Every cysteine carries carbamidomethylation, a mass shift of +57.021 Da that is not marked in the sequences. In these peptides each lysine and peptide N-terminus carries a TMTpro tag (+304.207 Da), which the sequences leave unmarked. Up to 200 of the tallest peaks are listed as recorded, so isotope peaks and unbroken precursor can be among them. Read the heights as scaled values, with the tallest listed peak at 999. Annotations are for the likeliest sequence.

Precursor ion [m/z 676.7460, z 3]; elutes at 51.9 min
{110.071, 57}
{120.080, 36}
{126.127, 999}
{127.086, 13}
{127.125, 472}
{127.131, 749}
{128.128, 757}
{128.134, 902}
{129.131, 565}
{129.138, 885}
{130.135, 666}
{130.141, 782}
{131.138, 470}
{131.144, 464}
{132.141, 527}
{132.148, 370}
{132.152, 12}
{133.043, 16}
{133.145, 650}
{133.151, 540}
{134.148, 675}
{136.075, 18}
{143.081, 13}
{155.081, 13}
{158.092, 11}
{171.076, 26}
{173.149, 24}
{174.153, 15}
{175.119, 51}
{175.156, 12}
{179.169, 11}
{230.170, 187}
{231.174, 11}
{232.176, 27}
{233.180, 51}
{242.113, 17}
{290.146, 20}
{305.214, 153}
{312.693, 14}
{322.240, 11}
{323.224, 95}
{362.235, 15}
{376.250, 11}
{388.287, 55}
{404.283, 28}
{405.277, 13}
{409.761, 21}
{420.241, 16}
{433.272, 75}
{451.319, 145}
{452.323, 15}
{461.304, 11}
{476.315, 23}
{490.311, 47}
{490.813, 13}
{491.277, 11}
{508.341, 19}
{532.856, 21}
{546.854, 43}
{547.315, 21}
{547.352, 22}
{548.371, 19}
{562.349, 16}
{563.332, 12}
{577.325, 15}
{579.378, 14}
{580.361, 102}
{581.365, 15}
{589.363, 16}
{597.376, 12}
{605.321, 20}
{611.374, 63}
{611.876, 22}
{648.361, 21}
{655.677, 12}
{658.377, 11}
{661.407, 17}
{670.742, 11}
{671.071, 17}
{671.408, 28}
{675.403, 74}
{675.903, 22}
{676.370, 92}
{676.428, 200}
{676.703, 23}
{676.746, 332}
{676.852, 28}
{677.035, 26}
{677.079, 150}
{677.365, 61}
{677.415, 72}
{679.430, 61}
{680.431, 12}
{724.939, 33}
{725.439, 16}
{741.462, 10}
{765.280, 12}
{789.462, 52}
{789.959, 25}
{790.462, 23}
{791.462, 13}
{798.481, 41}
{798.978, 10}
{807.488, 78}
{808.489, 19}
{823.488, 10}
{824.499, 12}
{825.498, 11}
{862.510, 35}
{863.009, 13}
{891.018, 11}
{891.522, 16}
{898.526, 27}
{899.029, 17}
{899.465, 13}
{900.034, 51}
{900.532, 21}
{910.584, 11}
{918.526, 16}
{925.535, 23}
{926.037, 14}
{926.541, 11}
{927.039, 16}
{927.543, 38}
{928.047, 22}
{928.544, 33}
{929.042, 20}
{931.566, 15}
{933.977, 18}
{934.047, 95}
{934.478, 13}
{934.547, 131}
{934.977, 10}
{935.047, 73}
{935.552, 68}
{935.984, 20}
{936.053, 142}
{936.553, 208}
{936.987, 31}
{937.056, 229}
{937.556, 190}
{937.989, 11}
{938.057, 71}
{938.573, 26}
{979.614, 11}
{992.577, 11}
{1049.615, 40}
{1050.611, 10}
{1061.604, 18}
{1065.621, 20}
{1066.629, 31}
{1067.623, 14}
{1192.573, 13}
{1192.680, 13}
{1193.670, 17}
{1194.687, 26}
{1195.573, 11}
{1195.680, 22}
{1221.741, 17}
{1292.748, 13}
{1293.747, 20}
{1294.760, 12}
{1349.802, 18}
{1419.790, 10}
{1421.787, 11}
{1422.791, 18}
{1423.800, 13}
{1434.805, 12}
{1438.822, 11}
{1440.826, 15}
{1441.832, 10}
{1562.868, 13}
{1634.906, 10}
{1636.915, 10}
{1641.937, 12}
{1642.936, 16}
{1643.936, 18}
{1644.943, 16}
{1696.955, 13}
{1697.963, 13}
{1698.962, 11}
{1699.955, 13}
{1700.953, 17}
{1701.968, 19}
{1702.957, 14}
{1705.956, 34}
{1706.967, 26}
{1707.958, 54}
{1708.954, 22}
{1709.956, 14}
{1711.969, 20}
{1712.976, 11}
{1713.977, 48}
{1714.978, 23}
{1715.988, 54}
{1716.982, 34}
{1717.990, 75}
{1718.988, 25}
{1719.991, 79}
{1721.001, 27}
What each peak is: 126.13: reporter ion; 127.13: reporter ion; 127.13: reporter ion; 128.13: reporter ion; 128.13: reporter ion; 129.13: reporter ion; 129.14: reporter ion; 130.14: reporter ion; 130.14: reporter ion; 131.14: reporter ion; 131.14: reporter ion; 132.14: reporter ion; 132.15: reporter ion; 132.15: reporter ion; 133.15: reporter ion; 133.15: reporter ion; 134.15: reporter ion; 305.21: intact tag; 405.28: a1; 433.27: b1; 451.32: y1; 452.32: y1 13C; 490.31: b3++; 490.81: b3++ 13C; 546.85: b4++; 547.32: b2; 547.35: b4++ 13C; 562.35: y2-H2O; 563.33: y2-NH3; 580.36: y2; 581.37: y2 13C; 611.37: b5++; 611.88: b5++ 13C; 670.74: p-H2O+++; 671.07: p-NH3+++; 671.41: p-NH3+++ 13C; 676.75: p+++; 677.08: p+++ 13C; 677.42: p+++ 13C2; 679.43: y3; 680.43: y3 13C; 724.94: b7++; 725.44: b7++ 13C; 741.46: y7++; 789.46: b8++; 789.96: b8++ 13C; 790.46: b8++ 13C2; 798.48: y8++; 798.98: y8++ 13C; 807.49: y4; 808.49: y4 13C; 918.53: y5-H2O; 979.61: b3; 1049.62: y6; 1050.61: y6 13C; 1221.74: b5; 1349.80: b6
Putative peptide: QNKLEQVEK
ID confidence: secure
Molecular formula: C71[13C]21H157N17[15N]6O26 | Theoretical neutral mass: 2027.2197 Da | Error: -1.7 ppm | Share of listed intensity explained: 73% | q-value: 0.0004 | Protein match: ATP synthase peripheral stalk subunit OSCP, mitochondrial (ATP5PO, P48047) | Residues: 52-60 | Species: Homo sapiens | Neutral mass: 2027.216 Da | Order not fixed by the main ion series: none

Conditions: Sample from Homo sapiens. The peptides come from proteins digested with trypsin. Recorded with HCD fragmentation (instrument: Orbitrap Exploris 480).